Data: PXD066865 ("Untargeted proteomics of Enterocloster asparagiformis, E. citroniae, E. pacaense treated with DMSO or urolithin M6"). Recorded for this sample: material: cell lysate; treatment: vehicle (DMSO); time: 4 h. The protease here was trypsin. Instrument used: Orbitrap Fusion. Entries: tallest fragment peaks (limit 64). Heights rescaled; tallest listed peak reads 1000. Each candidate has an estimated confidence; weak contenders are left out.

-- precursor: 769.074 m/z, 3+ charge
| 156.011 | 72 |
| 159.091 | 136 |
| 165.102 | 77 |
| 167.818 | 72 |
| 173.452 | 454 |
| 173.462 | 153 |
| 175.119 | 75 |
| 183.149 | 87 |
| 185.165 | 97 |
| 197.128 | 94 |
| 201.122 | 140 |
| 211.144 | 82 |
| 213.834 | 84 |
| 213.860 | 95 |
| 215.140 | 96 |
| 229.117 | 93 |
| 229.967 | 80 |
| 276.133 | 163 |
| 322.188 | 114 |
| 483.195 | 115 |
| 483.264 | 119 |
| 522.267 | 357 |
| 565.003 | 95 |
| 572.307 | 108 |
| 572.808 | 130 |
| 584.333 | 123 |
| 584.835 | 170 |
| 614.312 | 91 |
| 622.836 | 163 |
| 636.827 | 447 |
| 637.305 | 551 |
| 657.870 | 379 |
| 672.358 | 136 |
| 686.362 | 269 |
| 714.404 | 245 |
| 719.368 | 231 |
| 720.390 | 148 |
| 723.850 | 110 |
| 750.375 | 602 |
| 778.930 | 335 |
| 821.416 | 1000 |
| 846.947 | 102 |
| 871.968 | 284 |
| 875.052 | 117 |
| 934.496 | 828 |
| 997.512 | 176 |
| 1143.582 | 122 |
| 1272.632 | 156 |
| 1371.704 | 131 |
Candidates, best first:
#1 FQDSKLPLVDEVIALDAEFR | 99%
Chemical formula: C105H165N25O33
Monoisotopic mass: 2304.2002 Da
Explained intensity: 50%
Bonds covered: 10 of 19
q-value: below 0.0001
Residues whose order the peaks leave open: F1-Q2, D3-L6, P7-D10, L15-D16, A17-E18
Matched peaks:
821.416: y7
934.496: y8
750.375: y6
636.827: b11^2
522.267: y4
686.362: b12^2
719.368: b6
276.133: b2
1272.632: b11
201.122: int EV-CO
1371.704: b12
572.808: y10-H2O^2
322.188: y2
572.307: b10^2
229.117: int EV
183.149: int LP-CO
211.144: int LP
175.119: y1